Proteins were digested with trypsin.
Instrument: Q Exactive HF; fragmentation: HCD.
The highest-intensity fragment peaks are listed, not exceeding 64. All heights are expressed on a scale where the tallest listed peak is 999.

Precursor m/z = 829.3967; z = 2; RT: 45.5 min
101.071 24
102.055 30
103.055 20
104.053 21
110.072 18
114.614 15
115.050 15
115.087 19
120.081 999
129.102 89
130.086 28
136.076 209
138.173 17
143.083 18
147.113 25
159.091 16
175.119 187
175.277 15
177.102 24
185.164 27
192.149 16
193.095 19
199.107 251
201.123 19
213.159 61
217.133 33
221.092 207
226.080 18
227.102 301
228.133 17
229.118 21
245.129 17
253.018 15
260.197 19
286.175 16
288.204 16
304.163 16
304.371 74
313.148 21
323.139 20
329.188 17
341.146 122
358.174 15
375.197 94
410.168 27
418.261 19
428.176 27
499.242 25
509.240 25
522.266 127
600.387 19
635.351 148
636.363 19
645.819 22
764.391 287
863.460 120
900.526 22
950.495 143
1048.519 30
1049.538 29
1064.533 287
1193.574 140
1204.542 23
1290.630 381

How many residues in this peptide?
14 residues.

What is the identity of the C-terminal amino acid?
It is arginine (R).

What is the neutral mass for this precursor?
Applying (m/z − 1.00728) × 2 yields 1656.779 Da.

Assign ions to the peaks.
175.119 (y(1)); 304.163 (y(2)); 375.197 (y(3)); 522.266 (y(4)); 635.351 (y(5)); 764.391 (y(6)); 863.460 (y(7)); 950.495 (y(8)); 1064.533 (y(9)); 1193.574 (y(10)); 1290.630 (y(11)); 645.819 (y(11)²⁺); 221.092 (b(2)); 358.174 (y(3)-NH3); 193.095 (a(2)); 199.107 (PE-CO internal); 201.123 (VE-CO internal); 217.133 (FP-CO internal); 227.102 (PE internal); 229.118 (VE internal); 245.129 (FP internal); 341.146 (PEN internal); 428.176 (PENS internal); 102.055 (E immonium); 120.081 (F immonium); 136.076 (Y immonium)

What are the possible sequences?
YGFPENSVELFAER (confidence 99%)

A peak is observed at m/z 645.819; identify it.
What appears at m/z 645.819 is y(11)²⁺, namely the last 11 residues (PENSVELFAER), charge 2+.

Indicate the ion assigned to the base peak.
m/z 120.081, ion F immonium, the immonium ion of phenylalanine.